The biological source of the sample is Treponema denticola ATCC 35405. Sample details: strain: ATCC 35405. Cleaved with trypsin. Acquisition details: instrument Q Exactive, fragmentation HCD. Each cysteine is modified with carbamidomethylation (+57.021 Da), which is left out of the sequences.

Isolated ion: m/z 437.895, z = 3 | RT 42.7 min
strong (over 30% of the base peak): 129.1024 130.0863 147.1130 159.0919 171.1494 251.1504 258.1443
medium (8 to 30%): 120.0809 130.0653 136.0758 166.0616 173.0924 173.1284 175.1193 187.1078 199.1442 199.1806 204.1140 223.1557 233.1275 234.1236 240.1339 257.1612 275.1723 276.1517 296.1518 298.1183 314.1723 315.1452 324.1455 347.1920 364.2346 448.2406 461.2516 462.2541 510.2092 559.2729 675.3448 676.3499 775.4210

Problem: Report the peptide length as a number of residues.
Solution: It has 11 residues.

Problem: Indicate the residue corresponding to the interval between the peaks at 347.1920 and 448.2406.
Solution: The peaks are 101.0486 apart, matching threonine (T) with residue mass 101.0477.

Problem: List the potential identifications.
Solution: LLHWADQTAEK
Assignment confidence: 0.90
Not ruled out: LHLWADQTAEK (0.05)
These differ by one swap of neighbours.

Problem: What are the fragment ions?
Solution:
ion	m/z
y1	147.11
y3	347.19
y4	448.24
b3	364.23
y1-H2O	129.10
y1-NH3	130.09
y2-H2O	258.14
y5-NH3	559.27
a2	199.18
internal HWAD	510.21
W immonium	159.09

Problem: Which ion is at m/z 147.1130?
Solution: m/z: 147.1130 | Ion: y1 | Description: the last residue (K), charge 1+

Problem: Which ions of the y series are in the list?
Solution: y1, y3 and y4.

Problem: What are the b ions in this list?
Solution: b3.